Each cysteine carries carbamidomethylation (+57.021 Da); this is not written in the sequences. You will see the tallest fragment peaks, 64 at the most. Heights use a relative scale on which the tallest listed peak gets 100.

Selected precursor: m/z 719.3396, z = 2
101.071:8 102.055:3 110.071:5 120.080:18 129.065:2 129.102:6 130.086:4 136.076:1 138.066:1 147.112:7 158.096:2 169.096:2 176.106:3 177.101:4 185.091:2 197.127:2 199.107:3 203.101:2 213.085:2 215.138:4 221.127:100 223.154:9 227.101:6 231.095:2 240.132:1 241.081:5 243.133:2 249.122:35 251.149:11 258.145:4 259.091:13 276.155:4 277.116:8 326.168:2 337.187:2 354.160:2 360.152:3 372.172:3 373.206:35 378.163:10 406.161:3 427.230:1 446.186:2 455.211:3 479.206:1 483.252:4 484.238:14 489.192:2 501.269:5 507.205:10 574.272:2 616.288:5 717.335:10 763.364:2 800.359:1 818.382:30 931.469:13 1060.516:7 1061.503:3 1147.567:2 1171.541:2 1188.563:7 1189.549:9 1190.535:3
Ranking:
1. TFEEITTDQPEK: 0.99
Explained intensity: 85%
Bonds covered: 10 of 11
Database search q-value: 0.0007
Specificity: one end was not made by the enzyme
Residues the ladder does not order: T1-F2
Assignments:
imm(Q): 101.071
imm(E): 102.055
imm(F): 120.080
y1-18: 129.102
y1-17: 130.086
y1: 147.112
TT-18 internal: 185.091
IT-18 internal: 197.127
PE-28 internal: 199.107
TT internal: 203.101
IT internal: 215.138
a2: 221.127
PE internal: 227.101
EE-28 internal: 231.095
EE-18 internal: 241.081
EI internal: 243.133
b2: 249.122
y2-18: 258.145
EE internal: 259.091
y2: 276.155
FE internal: 277.116
b3-18: 360.152
EEI internal: 372.172
y3: 373.206
b3: 378.163
FEE internal: 406.161
TTDQ internal: 446.186
y4-18: 483.252
y4-17: 484.238
b4-18: 489.192
y4: 501.269
b4: 507.205
y5: 616.288
y6: 717.335
y7: 818.382
y8: 931.469
y9: 1060.516
y10-18: 1171.541
y10: 1189.549

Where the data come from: Proteins were proteolysed with trypsin. Data acquired on Q Exactive. Processing: isotope clusters collapsed and converted to charge 1; other peaks left as measured.